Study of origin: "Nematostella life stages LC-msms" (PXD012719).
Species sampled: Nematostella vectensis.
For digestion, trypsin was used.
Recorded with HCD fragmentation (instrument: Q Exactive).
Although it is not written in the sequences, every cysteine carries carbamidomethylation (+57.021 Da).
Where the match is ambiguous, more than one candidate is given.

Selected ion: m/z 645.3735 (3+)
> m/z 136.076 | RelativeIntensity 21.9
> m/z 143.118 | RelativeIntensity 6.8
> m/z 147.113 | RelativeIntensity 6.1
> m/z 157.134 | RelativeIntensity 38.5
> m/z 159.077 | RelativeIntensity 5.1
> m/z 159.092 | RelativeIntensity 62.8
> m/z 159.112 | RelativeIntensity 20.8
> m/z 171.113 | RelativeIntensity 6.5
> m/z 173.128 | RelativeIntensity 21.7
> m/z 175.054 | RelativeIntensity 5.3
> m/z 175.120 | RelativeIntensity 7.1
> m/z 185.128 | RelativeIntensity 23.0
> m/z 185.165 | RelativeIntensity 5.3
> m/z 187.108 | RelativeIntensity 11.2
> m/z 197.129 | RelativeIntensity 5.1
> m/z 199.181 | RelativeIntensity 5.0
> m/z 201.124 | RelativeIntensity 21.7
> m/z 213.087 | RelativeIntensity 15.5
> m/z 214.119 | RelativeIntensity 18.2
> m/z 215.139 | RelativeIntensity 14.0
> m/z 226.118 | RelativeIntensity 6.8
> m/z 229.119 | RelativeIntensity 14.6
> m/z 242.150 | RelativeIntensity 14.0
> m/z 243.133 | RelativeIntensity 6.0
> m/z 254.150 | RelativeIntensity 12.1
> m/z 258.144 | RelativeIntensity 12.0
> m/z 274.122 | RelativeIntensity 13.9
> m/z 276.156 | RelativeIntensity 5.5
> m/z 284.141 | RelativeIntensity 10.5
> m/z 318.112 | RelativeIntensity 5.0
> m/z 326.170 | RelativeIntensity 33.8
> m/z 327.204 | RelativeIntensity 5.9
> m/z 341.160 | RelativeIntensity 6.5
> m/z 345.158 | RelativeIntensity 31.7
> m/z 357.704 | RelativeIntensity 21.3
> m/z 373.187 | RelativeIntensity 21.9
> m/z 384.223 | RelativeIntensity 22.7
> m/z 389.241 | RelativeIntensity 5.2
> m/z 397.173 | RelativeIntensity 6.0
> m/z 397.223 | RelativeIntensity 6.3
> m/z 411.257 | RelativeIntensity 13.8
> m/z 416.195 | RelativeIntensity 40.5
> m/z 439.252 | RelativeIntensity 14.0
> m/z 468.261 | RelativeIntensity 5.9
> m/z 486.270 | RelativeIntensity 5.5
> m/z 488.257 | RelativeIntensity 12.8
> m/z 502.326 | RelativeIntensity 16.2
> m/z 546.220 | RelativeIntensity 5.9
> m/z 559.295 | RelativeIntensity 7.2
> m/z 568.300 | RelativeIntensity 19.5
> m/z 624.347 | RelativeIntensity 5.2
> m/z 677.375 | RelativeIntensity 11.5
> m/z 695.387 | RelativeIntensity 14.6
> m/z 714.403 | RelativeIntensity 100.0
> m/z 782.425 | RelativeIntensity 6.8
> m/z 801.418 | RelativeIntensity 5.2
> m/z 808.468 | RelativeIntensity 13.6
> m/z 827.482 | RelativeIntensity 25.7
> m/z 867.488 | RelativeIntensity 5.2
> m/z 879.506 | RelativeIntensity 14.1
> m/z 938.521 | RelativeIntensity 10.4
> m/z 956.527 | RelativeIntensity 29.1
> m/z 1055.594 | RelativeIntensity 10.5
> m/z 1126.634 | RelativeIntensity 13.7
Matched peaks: 147.11 is y1 +K; 276.16 is y2 +E; 389.24 is y3 +I; 502.33 is y4 +L; 714.40 is y6 +PD; 357.70 is y6(2+); 827.48 is y7 +I; 956.53 is y8 +E; 1055.59 is y9 +V; 1126.63 is y10 +A; 185.13 is b2 +AL; 242.15 is b3 +G; 695.39 is b7; 808.47 is b8 +L; 879.51 is b9 +A; 258.14 is y2-18; 938.52 is y8-18; 677.38 is b7-18; 157.13 is a2; 143.12 is int. LG-28; 171.11 is int. LG; 201.12 is int. VE-28; 213.09 is int. PD; 215.14 is int. EI-28; 229.12 is int. VE; 243.13 is int. EI; 284.14 is int. PW; 326.17 is int. IPD; 341.16 is int. GPW; 397.22 is int. PWL; 439.25 is int. VEIP; 468.26 is int. PWLA; 568.30 is int. PDLIE; 159.09 is imm. W
Proposed peptide: ALGLGPWLAVEIPDLIEK (prob. 0.99)
Monoisotopic mass: 1933.0925 Da
Mass error: +3.2 ppm
Explained intensity: 64%
Bonds covered: 12 of 17
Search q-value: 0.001
Protein: Ubiquitin-fold modifier-conjugating enzyme 1 (v1g214407, A7SM54)
Peptide ends: one end was not made by the enzyme
Order not shown by the fragments: A1-L2, L4-W7, P13-D14